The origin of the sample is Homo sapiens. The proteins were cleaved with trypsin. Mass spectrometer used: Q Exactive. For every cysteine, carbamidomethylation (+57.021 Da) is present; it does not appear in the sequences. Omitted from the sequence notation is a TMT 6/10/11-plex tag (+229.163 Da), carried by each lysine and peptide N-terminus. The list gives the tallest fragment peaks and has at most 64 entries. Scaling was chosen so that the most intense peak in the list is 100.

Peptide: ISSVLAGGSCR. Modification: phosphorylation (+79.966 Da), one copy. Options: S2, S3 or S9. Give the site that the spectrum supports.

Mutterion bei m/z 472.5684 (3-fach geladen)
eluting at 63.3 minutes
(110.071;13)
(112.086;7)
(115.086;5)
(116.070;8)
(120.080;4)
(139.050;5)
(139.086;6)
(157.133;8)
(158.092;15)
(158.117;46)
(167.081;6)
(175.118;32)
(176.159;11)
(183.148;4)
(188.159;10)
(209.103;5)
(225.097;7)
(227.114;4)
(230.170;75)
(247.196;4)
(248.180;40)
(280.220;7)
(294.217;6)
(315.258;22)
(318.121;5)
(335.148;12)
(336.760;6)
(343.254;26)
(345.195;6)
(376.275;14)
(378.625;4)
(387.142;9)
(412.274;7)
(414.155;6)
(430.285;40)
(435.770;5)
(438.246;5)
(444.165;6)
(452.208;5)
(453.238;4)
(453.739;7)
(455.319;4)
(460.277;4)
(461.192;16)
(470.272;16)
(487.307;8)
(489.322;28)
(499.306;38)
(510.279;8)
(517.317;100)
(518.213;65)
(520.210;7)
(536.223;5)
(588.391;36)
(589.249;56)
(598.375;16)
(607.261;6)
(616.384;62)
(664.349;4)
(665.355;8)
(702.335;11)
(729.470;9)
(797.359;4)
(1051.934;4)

A fit to b3 at 517.317, b4 at 616.384 and b5 at 729.470 is obtained with S9 and not with S3. Judged by b2 at 430.285, b3 at 517.317 and b4 at 616.384, the fit is to S9 and not to S2. The modification is located at S9, i.e. ISSVLAGGS[Phospho]CR.

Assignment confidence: 99%
Assignments: 112.086: immonium R-17, 158.092: y1-17, 175.118: y1, 230.170: intact tag, 315.258: a1, 318.121: y2-17, 335.148: y2, 343.254: b1, 412.274: b2-18, 430.285: b2, 461.192: y4-98, 489.322: a3, 499.306: b3-18, 517.317: b3, 518.213: y5-98, 588.391: a4, 589.249: y6-98, 598.375: b4-18, 616.384: b4, 702.335: y7-98, 729.470: b5